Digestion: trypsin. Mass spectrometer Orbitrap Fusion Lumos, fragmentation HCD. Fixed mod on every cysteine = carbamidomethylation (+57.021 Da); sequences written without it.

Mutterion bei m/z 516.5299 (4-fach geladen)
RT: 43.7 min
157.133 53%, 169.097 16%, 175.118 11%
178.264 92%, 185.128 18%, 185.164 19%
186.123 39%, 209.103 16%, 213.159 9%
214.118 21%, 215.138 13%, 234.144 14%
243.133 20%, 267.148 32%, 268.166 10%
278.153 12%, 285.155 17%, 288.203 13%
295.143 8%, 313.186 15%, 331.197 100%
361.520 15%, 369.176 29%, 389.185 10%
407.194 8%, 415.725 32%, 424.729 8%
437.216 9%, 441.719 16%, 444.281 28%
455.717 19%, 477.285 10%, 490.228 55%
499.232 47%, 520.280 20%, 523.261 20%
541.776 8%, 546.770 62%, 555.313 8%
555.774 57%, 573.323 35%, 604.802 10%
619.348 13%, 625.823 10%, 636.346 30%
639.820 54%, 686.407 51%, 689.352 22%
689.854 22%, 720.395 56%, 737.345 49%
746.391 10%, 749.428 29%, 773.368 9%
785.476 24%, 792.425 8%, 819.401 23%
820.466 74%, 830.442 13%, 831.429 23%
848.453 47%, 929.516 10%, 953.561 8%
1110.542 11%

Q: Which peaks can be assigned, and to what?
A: 234.144 (y2 +SK), 331.197 (y3 +P), 444.281 (y4 +I), 573.323 (y5 +E), 686.407 (y6 +L), 785.476 (y7 +V), 953.561 (y9 +PA), 477.285 (y9++), 209.103 (b2 +HA), 437.216 (b4 +LD), 773.368 (b7 +AHQ), 455.717 (b8++ +H), 499.232 (b9++ +S), 1110.542 (b10 +I), 555.774 (b10++), 639.820 (b12++ +PA), 689.352 (b13++ +V), 313.186 (y3-H2O), 555.313 (y5-H2O), 490.228 (b9-H2O++), 546.770 (b10-H2O++), 268.166 (internal PAV), 689.854 (b13++ isotope)

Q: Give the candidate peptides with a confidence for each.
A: HALDAHQHSIPAVLEIPSK
ID confidence: 99%

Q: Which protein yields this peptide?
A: V-type proton ATPase subunit F (ATP6V1F, A0A096NUD9, Papio anubis), residues 104 to 122.

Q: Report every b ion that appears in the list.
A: b2, b4, b7, b8, b9, b10, b12 and b13.